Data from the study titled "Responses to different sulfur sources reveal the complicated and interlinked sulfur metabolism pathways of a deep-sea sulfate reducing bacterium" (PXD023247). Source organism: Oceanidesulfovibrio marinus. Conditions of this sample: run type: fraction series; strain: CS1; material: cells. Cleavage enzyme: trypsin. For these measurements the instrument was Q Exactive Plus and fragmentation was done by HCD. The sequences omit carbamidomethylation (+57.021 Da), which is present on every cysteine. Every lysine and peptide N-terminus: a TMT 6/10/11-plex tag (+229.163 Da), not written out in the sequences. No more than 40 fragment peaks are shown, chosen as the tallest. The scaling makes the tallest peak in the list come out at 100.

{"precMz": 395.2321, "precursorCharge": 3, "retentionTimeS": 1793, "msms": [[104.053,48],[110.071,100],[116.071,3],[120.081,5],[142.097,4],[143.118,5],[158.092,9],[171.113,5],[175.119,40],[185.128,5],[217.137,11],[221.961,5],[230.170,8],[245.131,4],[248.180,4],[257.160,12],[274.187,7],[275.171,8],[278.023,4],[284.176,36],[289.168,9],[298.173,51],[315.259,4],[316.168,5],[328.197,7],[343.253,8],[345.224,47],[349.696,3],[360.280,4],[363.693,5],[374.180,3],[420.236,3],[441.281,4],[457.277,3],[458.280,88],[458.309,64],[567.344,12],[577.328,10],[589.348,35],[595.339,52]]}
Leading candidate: IDHMLAVR
Match confidence: very strong, 99%
PTMs: only the fixed ones; Intensity explained: 89%; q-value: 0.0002; Protein's organism: Oceanidesulfovibrio marinus; Precursor neutral mass: 1182.674 Da; Order taken from the database: none
Fragment ions: immonium M = 104.053; immonium H = 110.071; int. AV-CO = 143.118; y1-NH3 = 158.092; int. AV = 171.113; y1 = 175.119; int. LA = 185.128; int. ML-CO = 217.137; intact tag = 230.170; int. ML = 245.131; y2-NH3 = 257.160; y2 = 274.187; b3-H2O^2 = 289.168; b3^2 = 298.173; a1 = 315.259; int. MLA = 316.168; y3-NH3 = 328.197; b1 = 343.253; y3 = 345.224; b4^2 = 363.693; b5^2 = 420.236; y4-NH3 = 441.281; b2 = 458.280; y4 = 458.309; a3 = 567.344; b3-H2O = 577.328; y5 = 589.348; b3 = 595.339